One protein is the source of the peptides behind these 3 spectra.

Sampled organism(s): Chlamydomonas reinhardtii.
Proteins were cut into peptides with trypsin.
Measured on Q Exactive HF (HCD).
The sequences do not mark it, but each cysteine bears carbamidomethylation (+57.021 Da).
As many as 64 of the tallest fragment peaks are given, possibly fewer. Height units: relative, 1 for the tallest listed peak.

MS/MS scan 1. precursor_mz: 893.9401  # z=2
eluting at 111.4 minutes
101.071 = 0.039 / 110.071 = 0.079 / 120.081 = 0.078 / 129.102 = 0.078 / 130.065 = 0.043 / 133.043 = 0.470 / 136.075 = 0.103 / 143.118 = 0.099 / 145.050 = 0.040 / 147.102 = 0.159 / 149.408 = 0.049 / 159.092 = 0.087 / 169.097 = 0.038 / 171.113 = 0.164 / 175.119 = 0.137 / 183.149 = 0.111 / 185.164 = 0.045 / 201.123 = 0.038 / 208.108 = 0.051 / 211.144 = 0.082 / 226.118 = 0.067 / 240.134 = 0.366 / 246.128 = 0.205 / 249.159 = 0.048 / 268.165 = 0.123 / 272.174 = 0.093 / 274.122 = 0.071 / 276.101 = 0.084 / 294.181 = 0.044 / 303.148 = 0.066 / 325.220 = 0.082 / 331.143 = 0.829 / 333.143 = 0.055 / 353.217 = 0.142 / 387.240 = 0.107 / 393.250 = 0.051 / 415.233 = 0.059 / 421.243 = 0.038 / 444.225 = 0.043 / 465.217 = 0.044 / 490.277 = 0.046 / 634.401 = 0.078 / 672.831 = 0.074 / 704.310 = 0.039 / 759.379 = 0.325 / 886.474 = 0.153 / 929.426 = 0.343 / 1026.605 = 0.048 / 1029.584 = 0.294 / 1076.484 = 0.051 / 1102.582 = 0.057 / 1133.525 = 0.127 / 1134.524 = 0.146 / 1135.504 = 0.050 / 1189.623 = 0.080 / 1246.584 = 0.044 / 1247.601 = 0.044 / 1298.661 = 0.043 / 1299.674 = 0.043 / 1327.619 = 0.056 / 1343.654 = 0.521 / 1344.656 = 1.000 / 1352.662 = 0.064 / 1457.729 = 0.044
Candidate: AVCIPLGFPQGTNCPR (99%)
Assigned peaks: 175.119 = y(1), 272.174 = y(2), 704.310 = y(6), 929.426 = y(8), 465.217 = y(8)(2+), 1076.484 = y(9), 1133.525 = y(10), 1246.584 = y(11), 1343.654 = y(12), 171.113 = b(2), 331.143 = b(3), 444.225 = b(4), 143.118 = a(2), 303.148 = a(3), 268.165 = internal-PLG, 415.233 = internal-PLGF, 101.071 = imm. Q, 120.081 = imm. F, 133.043 = imm. C(cam), 1134.524 = y(10) M+1

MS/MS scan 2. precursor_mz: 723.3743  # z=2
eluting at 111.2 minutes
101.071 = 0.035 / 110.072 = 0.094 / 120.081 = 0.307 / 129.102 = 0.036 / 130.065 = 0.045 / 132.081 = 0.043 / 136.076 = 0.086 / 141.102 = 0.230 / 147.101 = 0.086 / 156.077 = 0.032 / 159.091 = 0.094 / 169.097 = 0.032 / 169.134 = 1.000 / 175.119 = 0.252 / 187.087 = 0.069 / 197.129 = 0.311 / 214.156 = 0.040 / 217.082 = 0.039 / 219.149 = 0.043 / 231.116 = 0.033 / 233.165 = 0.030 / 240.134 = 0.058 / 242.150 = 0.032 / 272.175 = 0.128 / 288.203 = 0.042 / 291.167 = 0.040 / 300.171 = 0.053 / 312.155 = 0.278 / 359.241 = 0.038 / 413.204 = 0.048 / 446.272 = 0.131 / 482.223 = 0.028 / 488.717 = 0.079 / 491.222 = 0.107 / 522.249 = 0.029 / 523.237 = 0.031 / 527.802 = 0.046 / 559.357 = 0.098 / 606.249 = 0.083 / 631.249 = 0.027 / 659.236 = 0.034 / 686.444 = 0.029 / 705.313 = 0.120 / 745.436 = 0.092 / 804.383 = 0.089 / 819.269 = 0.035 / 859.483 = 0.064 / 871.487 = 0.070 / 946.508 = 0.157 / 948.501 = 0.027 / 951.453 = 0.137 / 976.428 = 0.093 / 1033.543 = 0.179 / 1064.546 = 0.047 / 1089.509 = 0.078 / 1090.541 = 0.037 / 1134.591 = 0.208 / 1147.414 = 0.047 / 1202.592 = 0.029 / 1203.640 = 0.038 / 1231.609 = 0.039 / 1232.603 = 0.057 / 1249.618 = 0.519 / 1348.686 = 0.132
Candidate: PVDTSSNWLSALR (99%)
Assigned peaks: 175.119 = y(1), 288.203 = y(2), 359.241 = y(3), 446.272 = y(4), 559.357 = y(5), 745.436 = y(6), 859.483 = y(7), 946.508 = y(8), 1033.543 = y(9), 1134.591 = y(10), 1249.618 = y(11), 1348.686 = y(12), 197.129 = b(2), 312.155 = b(3), 413.204 = b(4), 1231.609 = y(11)-18, 1232.603 = y(11)-17, 482.223 = b(5)-18, 169.134 = a(2), 217.082 = internal-DT, 272.175 = internal-WL-28, 300.171 = internal-WL, 159.091 = imm. W

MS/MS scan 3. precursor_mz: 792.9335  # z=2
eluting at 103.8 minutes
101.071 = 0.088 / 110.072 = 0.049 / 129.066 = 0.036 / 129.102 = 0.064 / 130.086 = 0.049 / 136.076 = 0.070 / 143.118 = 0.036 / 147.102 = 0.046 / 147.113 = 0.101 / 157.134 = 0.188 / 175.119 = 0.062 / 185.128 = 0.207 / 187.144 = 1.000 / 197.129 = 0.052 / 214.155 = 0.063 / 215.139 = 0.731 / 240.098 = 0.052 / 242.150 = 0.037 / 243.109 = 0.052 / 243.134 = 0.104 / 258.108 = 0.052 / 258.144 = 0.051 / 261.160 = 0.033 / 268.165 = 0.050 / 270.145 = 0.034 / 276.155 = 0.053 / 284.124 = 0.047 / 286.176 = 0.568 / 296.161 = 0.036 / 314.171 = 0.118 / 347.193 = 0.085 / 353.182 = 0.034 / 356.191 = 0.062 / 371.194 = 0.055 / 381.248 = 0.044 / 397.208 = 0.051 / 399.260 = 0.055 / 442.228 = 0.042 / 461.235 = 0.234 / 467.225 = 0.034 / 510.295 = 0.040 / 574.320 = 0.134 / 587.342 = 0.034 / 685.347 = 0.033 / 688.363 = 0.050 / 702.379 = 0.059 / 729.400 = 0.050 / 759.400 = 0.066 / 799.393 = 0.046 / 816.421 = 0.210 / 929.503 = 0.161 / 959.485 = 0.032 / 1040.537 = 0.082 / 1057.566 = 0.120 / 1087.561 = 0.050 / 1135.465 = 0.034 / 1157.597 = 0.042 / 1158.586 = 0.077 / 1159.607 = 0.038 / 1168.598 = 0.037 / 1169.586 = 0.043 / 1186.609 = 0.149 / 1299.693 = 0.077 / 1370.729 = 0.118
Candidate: TIALEQLNQINAEK (99%)
Assigned peaks: 147.113 = y(1), 276.155 = y(2), 347.193 = y(3), 461.235 = y(4), 574.320 = y(5), 702.379 = y(6), 816.421 = y(7), 929.503 = y(8), 1057.566 = y(9), 1186.609 = y(10), 1299.693 = y(11), 1370.729 = y(12), 215.139 = b(2), 286.176 = b(3), 399.260 = b(4), 129.102 = y(1)-18, 130.086 = y(1)-17, 258.144 = y(2)-18, 685.347 = y(6)-17, 799.393 = y(7)-17, 1040.537 = y(9)-17, 1168.598 = y(10)-18, 1169.586 = y(10)-17, 197.129 = b(2)-18, 268.165 = b(3)-18, 381.248 = b(4)-18, 510.295 = b(5)-18, 187.144 = a(2), 157.134 = internal-IA-28, 185.128 = internal-IA, 214.155 = internal-QL-28, 240.098 = internal-EQ-18, 242.150 = internal-QL, 243.109 = internal-NQ, 243.134 = internal-LE, 258.108 = internal-EQ, 296.161 = internal-ALE-18, 314.171 = internal-ALE, 353.182 = internal-LEQ-18, 356.191 = internal-QLN, 371.194 = internal-LEQ, 442.228 = internal-ALEQ, 101.071 = imm. Q

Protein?
Calcium-transporting ATPase (CHLRE_02g145100v5, A0A2K3E3U6).

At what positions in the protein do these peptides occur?
TIALEQLNQINAEK (23-36), AVCIPLGFPQGTNCPR (913-928), PVDTSSNWLSALR (1051-1063).

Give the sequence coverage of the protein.
43/1184 residues (4%).